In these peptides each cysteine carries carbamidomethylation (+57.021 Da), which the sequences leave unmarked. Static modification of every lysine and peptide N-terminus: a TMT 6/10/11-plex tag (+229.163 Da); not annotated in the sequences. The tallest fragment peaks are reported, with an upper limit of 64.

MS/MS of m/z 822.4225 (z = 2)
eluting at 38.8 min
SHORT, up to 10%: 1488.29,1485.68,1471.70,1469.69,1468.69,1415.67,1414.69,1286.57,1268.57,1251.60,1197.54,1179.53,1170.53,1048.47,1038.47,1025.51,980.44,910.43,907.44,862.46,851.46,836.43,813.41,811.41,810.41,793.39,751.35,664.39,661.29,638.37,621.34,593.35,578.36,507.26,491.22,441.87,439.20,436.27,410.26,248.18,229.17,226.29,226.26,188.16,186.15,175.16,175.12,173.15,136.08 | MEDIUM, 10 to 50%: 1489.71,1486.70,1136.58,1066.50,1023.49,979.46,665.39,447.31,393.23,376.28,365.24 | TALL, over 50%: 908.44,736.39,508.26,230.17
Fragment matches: {"136.08": "imm. Y", "230.17": "cleaved tag", "365.24": "a1", "376.28": "y1", "393.23": "b1", "447.31": "y2", "508.26": "b2", "578.36": "y3", "593.35": "a3", "621.34": "b3", "665.39": "y4", "793.39": "b5", "813.41": "p-H2O^2+", "851.46": "y6", "979.46": "b7", "1023.49": "y8", "1048.47": "b8-H2O", "1066.50": "b8", "1136.58": "y9", "1179.53": "b9-H2O", "1197.54": "b9", "1251.60": "y10", "1268.57": "b10"}
Interpretation: YDLDGDASMAK, probability 99%
Mods: only the fixed ones; Intensity explained: 55%; Cleavages seen: 8 of 10; Precursor neutral mass: 1642.830 Da

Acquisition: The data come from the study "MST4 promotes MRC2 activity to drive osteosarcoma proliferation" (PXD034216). The sample was prepared from Homo sapiens. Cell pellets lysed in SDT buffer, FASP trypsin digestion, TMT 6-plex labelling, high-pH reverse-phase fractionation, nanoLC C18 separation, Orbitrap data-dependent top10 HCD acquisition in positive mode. Sample conditions: strain: SaOS-2; material: osteosarcoma cells; tmt mix: MST4 overexpression and empty vector control, three replicates each. The proteins had been digested by trypsin. Fragmentation: HCD; instrument: Orbitrap Fusion.